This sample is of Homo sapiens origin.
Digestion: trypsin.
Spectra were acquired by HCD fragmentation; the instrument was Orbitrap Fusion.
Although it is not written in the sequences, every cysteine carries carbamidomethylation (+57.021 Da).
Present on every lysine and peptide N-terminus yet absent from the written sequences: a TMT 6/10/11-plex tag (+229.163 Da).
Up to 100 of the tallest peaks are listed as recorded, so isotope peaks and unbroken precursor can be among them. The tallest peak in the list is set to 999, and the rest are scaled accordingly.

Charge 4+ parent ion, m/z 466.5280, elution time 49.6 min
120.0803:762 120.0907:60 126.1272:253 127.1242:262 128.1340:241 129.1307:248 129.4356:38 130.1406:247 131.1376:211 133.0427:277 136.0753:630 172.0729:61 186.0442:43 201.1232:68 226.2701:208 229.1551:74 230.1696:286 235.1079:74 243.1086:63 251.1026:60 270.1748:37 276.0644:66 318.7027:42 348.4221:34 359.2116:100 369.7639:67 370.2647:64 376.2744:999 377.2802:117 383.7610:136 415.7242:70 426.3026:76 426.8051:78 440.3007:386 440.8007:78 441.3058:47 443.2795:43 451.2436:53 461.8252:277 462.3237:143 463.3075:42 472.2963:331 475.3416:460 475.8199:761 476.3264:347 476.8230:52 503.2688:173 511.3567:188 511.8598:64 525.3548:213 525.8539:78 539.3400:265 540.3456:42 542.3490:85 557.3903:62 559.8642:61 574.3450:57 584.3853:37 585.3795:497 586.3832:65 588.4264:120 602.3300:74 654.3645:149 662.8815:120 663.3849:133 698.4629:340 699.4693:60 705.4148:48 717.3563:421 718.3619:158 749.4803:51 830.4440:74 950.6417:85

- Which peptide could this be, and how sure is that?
  GRLPLLAVCDYK
Probability correct: 99%

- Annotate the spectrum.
  126.1272 → tag reporter
127.1242 → tag reporter
128.1340 → tag reporter
129.1307 → tag reporter
130.1406 → tag reporter
131.1376 → tag reporter
133.0427 → imm C(cam)
136.0753 → imm Y
230.1696 → tag ion
270.1748 → y2++
318.7027 → b4-NH3++
376.2744 → y1
377.2802 → y1 isotope
383.7610 → b5++
440.3007 → b6++
440.8007 → b6++ isotope
441.3058 → b6++ 2nd isotope
475.8199 → b7++
476.3264 → b7++ isotope
525.3548 → b8++
525.8539 → b8++ isotope
539.3400 → y2
540.3456 → y2 isotope
654.3645 → y3
662.8815 → b10++
663.3849 → b10++ isotope
749.4803 → b5-NH3
950.6417 → b7